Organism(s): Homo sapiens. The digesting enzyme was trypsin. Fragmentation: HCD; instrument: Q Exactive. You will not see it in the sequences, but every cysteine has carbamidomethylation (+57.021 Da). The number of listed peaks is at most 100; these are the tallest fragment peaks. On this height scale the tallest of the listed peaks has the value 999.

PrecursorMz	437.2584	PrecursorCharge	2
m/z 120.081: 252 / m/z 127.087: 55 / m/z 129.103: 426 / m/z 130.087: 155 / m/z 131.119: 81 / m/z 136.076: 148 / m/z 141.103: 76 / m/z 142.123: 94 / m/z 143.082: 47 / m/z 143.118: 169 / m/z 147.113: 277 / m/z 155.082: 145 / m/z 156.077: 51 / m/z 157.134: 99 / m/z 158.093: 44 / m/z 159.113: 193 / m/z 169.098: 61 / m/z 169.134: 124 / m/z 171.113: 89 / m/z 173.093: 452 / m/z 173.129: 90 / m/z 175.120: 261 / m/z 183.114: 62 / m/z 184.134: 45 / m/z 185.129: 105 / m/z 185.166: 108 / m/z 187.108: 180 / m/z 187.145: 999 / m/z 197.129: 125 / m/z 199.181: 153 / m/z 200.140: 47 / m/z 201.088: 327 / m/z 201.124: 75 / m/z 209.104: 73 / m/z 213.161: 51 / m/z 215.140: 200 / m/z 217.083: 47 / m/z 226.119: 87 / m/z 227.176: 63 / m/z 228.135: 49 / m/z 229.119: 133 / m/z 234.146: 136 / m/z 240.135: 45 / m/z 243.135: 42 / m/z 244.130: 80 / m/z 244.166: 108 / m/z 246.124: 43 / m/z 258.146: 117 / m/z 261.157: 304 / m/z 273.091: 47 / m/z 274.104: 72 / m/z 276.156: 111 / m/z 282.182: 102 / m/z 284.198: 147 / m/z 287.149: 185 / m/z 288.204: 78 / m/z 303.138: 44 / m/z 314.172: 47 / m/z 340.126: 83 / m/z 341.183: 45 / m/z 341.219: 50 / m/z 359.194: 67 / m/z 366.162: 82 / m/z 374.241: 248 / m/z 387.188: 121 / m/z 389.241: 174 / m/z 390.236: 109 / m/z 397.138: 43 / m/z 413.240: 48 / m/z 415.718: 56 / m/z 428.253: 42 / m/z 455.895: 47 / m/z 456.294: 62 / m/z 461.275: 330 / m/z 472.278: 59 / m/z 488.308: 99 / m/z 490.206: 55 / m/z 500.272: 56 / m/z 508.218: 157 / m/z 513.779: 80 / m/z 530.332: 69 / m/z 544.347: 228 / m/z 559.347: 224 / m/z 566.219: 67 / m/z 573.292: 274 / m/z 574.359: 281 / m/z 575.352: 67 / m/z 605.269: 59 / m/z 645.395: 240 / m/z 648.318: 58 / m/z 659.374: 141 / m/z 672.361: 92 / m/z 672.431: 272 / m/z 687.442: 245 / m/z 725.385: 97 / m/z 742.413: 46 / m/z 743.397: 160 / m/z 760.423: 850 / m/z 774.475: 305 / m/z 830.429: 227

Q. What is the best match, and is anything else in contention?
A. {"LN(deam)TGILNK": "very strong"}

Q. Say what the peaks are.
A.
ion	m/z
y7	760.423
y1-H2O	129.103
y2	261.157
y1	147.113
y3	374.241
y6	645.395
y5	544.347
y7-NH3	743.397
y1-NH3	130.087
GIL internal	284.198
b2	229.119
b4	387.188
y4++	244.166
y2-NH3	244.130
a2	201.124
N(deam)TG internal	274.104
a4	359.194
a5	472.278
b5	500.272
ILN internal	341.219
y7-H2O	742.413
precursor-H2O++	428.253

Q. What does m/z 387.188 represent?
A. Ion: b4. m/z: 387.188. Corresponds to the first 4 residues (LNTG), charge 1+.

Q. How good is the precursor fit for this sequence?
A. Using the theoretical m/z of 437.2556, one obtains an error of +6.3 ppm.

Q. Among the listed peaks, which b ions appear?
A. b2, b4 and b5.